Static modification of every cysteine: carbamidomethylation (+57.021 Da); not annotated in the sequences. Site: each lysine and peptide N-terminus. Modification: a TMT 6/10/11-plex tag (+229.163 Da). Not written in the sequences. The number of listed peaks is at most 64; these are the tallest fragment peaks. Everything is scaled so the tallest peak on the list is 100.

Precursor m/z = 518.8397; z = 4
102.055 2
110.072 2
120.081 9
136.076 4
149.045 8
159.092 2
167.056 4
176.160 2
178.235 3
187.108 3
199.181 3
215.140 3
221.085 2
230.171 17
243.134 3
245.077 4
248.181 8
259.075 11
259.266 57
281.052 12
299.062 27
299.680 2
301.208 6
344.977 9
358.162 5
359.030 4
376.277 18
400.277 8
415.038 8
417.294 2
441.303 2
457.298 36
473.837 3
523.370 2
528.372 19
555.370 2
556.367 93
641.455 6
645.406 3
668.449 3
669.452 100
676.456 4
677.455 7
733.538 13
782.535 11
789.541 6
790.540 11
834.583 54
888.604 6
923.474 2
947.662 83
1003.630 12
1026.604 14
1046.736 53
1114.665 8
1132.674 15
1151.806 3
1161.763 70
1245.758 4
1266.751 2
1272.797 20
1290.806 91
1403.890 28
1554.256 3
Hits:
  AVGVLIEDVLTKK 99%
Molecular formula: C87[13C]12H173N18[15N]3O25
Monoisotopic mass: 2071.3225 Da
Precursor mass error: +3.5 ppm
Matched intensity: 73%
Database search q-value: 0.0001
Protein match: Aerobic glycerol-3-phosphate dehydrogenase (glpD, P18158)
Organism: Bacillus subtilis
Observed mass: 2071.330 Da
Matched peaks:
102.055 2 imm(E)
110.072 2 unknown
120.081 9 unknown
136.076 4 unknown
149.045 8 unknown
159.092 2 unknown
167.056 4 unknown
176.160 2 unknown
178.235 3 unknown
187.108 3 unknown
199.181 3 unknown
215.140 3 internal LT
221.085 2 unknown
230.171 17 intact tag
243.134 3 internal IE
245.077 4 internal ED
248.181 8 unknown
259.075 11 unknown
259.266 57 unknown
281.052 12 unknown
299.062 27 unknown
299.680 2 unknown
301.208 6 b1
344.977 9 unknown
358.162 5 internal IED
359.030 4 unknown
376.277 18 y1
400.277 8 b2
415.038 8 unknown
417.294 2 unknown
441.303 2 unknown
457.298 36 b3
473.837 3 unknown
523.370 2 unknown
528.372 19 a4
555.370 2 unknown
556.367 93 b4
641.455 6 a5
645.406 3 unknown
668.449 3 unknown
669.452 100 b5
676.456 4 unknown
677.455 7 unknown
733.538 13 y2
782.535 11 b6
789.541 6 unknown
790.540 11 unknown
834.583 54 y3
888.604 6 unknown
923.474 2 unknown
947.662 83 y4
1003.630 12 unknown
1026.604 14 b8
1046.736 53 y5
1114.665 8 unknown
1132.674 15 unknown
1151.806 3 unknown
1161.763 70 y6
1245.758 4 unknown
1266.751 2 unknown
1272.797 20 y7-H2O
1290.806 91 y7
1403.890 28 y8
1554.256 3 unknown

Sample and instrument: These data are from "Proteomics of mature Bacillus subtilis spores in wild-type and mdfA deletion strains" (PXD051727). Organism(s): Bacillus subtilis PY79. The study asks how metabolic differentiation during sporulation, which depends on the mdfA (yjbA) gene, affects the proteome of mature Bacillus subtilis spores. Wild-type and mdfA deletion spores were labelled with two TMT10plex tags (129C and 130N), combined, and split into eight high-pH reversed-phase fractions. Sample details: strain: PY79; material: mature spores; extract: high pH reversed-phase peptide fraction; fraction: 6. Proteins were digested with trypsin. Instrument: Orbitrap Fusion.